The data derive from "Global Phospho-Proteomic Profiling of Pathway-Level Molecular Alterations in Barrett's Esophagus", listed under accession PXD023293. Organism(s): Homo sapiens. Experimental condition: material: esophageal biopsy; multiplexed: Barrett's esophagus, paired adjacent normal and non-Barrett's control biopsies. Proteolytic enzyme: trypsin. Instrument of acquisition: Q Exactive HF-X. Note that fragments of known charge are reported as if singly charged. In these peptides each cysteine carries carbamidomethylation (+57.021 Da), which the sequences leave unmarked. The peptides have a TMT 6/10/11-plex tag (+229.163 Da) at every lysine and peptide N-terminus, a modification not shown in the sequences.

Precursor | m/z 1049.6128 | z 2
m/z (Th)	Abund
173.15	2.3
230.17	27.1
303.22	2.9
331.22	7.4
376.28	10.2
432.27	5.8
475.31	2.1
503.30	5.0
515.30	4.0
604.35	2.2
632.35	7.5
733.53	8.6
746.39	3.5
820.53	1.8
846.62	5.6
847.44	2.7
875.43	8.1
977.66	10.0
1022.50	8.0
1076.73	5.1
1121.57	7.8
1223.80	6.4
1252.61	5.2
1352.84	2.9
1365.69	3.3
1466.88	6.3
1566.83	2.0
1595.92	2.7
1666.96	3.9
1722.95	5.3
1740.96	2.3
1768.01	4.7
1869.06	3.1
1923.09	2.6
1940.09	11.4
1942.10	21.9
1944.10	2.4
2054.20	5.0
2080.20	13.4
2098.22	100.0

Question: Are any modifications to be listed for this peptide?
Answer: No.

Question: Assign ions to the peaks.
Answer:
mz,ion
376.28,y1 +K
733.53,y2 +K
846.62,y3 +L
977.66,y4 +M
1076.73,y5 +V
1223.80,y6 +F
1352.84,y7 +E
1466.88,y8 +N
1595.92,y9 +E
1666.96,y10 +A
1768.01,y11 +T
331.22,b1 +T
432.27,b2 +T
503.30,b3 +A
632.35,b4 +E
746.39,b5 +N
875.43,b6 +E
1022.50,b7 +F
1121.57,b8 +V
1252.61,b9 +M
1365.69,b10 +L
1722.95,b11 +K
303.22,a1
475.31,a3
604.35,a4
847.44,a6
2098.22,precursor
230.17,intact tag

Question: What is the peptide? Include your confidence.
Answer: TTAENEFVMLKK
Probability correct: 99%

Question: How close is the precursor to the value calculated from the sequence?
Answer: The expected m/z is 1049.6129, making the error -0.1 ppm.

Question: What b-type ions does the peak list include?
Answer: b1, b2, b3, b4, b5, b6, b7, b8, b9, b10 and b11.

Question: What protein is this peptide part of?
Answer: Keratin, type II cytoskeletal 5 (KRT5, P13647), residues 266 to 277.